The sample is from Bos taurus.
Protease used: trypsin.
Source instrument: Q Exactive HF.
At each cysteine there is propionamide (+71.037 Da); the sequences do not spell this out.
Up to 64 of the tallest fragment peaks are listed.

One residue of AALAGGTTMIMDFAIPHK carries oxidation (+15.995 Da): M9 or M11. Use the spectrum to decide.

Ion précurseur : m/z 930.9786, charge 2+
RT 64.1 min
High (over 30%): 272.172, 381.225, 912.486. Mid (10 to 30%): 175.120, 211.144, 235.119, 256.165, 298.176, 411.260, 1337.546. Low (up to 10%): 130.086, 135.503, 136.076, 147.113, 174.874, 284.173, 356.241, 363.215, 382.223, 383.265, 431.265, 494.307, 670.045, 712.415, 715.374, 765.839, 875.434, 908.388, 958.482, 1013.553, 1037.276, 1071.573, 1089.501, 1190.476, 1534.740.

With the modification at M9, the peptide reads AALAGGTTM[+15.9949]IMDFAIPHK. Looking at y8 at 958.482 and y9 at 1071.573, the match is with M9, not with M11.

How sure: 0.90
Explained peaks:
- y3, 381.225
- b3, 256.165
- y9, 1071.573
- y14, 1534.740
- y6, 712.415
- y3-H2O, 363.215
- y4, 494.307
- y2, 284.173
- y8, 958.482
- y1-NH3, 130.086
- y1, 147.113